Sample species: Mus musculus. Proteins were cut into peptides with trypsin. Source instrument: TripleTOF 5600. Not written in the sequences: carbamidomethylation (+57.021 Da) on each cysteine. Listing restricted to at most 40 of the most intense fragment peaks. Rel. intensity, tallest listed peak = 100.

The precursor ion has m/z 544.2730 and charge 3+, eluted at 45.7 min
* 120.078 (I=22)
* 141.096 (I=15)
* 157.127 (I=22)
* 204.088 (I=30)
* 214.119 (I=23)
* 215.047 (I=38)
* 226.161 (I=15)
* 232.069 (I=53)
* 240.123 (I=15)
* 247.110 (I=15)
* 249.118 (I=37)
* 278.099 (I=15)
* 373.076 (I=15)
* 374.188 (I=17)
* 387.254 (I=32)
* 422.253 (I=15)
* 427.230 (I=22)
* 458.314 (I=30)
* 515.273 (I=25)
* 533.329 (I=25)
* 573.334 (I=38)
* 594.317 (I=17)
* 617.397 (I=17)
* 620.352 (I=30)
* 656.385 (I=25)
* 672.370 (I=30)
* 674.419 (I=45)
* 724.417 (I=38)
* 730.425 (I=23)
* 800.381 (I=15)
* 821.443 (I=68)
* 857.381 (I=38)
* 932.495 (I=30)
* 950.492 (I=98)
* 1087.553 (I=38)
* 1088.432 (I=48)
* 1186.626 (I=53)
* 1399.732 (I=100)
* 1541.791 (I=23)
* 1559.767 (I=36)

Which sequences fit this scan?
ACNVVHEFTDAVIR - almost certain, 99%

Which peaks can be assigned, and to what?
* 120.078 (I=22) none
* 141.096 (I=15) none
* 157.127 (I=22) none
* 204.088 (I=30) none
* 214.119 (I=23) none
* 215.047 (I=38) none
* 226.161 (I=15) none
* 232.069 (I=53) none
* 240.123 (I=15) none
* 247.110 (I=15) none
* 249.118 (I=37) none
* 278.099 (I=15) none
* 373.076 (I=15) none
* 374.188 (I=17) none
* 387.254 (I=32) none
* 422.253 (I=15) none
* 427.230 (I=22) none
* 458.314 (I=30) y4
* 515.273 (I=25) none
* 533.329 (I=25) none
* 573.334 (I=38) y5
* 594.317 (I=17) none
* 617.397 (I=17) none
* 620.352 (I=30) none
* 656.385 (I=25) none
* 672.370 (I=30) none
* 674.419 (I=45) none
* 724.417 (I=38) none
* 730.425 (I=23) none
* 800.381 (I=15) none
* 821.443 (I=68) y7
* 857.381 (I=38) none
* 932.495 (I=30) y8-H2O
* 950.492 (I=98) y8
* 1087.553 (I=38) y9
* 1088.432 (I=48) none
* 1186.626 (I=53) y10
* 1399.732 (I=100) y12
* 1541.791 (I=23) none
* 1559.767 (I=36) y13